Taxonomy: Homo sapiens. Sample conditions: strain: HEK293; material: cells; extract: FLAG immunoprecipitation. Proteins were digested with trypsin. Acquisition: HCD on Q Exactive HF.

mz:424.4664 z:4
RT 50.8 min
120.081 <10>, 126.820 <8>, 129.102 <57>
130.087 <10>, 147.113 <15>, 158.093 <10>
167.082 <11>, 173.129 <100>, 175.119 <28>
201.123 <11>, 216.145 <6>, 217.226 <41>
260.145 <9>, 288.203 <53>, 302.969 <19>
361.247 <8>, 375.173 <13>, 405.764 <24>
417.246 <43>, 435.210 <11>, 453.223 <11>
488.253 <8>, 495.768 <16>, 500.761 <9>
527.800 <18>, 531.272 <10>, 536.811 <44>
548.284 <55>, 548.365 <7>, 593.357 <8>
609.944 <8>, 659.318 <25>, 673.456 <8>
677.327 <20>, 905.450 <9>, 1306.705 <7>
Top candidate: MKDLKDSSIEMELR
Confidence: 98%
Mods: none; Formula: C70H123N19O25S2; Intensity explained: 39%; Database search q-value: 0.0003; From protein: MAX gene-associated protein (MGA, Q8IWI9); Organism: Homo sapiens; Measured neutral mass: 1693.836 Da; Residues whose order the peaks leave open: M1-K2, K5-S8
Interpreted peaks:
ion	m/z
y1 +R	175.119
y2 +L	288.203
y3 +E	417.246
y4 +M	548.284
y5 +E	677.327
b2 +MK	260.145
b3 +D	375.173
b4 +L	488.253
b8	905.450
b8++	453.223
y1-NH3	158.093
y5-H2O	659.318
b9-H2O++	500.761